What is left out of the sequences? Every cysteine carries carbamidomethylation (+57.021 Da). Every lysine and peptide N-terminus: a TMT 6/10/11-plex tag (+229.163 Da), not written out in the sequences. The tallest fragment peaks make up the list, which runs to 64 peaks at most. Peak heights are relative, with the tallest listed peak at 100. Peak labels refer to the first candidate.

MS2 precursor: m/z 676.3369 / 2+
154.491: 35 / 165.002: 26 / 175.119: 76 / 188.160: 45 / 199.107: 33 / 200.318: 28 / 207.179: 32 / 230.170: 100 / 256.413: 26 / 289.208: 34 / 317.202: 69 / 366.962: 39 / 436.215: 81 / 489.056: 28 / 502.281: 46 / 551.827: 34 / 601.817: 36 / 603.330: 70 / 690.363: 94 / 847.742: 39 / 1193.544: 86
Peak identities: {"175.119": "y1", "230.170": "tag ion", "289.208": "a1", "317.202": "b1", "436.215": "y4", "502.281": "b3", "603.330": "b4", "690.363": "b5"}
Potential peptides:
1. SANTSPESSSR, probability 0.99
Elemental formula: C50[13C]4H91N16[15N]O23
Monoisotopic mass: 1350.6578 Da
Error: +1.1 ppm
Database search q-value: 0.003
Protein's organism: Homo sapiens
Observed mass: 1350.659 Da

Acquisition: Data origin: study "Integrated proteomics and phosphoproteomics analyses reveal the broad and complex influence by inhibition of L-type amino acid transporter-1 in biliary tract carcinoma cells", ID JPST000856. Sample: Homo sapiens. Sample details: strain: KKU-100; material: biliary tract cancer cells; extract: whole proteome. Cleavage enzyme: trypsin. MS used: Q Exactive.